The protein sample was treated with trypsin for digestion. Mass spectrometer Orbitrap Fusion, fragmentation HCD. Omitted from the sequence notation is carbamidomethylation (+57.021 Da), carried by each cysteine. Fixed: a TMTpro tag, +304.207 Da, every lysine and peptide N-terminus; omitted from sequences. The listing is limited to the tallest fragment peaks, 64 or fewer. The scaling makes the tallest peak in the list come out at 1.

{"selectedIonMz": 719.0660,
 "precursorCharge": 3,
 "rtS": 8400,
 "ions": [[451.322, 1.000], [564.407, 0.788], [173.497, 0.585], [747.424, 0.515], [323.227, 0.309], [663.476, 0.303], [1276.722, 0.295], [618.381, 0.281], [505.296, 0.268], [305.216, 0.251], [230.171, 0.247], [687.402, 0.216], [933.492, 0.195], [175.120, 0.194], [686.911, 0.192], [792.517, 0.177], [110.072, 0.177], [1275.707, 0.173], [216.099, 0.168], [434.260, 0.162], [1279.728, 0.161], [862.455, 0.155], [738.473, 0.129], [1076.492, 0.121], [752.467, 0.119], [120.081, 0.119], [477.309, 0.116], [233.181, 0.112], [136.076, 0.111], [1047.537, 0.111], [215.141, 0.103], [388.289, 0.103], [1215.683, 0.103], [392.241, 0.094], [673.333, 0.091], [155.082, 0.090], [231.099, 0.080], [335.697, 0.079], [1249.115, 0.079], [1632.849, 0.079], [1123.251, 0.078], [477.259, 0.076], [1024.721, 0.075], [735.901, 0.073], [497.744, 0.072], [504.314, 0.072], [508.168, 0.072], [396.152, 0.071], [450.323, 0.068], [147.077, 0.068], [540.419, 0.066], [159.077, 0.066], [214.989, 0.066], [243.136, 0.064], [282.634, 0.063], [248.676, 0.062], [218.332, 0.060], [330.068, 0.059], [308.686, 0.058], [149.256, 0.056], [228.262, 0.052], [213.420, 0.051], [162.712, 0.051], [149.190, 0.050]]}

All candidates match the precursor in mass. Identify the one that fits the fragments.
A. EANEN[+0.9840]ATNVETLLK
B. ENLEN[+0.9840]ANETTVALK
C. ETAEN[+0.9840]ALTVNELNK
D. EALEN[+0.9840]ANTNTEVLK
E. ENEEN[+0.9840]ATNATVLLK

Best fit: D
The matched b and y ions number 4 for A, 3 for B, 2 for C, 12 for D and 3 for E.

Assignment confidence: 99%
Ion assignments: internal LE-CO = 215.141 | internal NT = 216.099 | internal TE = 231.099 | internal LE = 243.136 | cleaved tag = 305.216 | b1 = 434.260 | y1 = 451.322 | y6++ = 504.314 | b2 = 505.296 | y2 = 564.407 | b3 = 618.381 | y3 = 663.476 | b4 = 747.424 | y4 = 792.517 | b5 = 862.455 | b6 = 933.492 | b7 = 1047.537 | y9-NH3 = 1276.722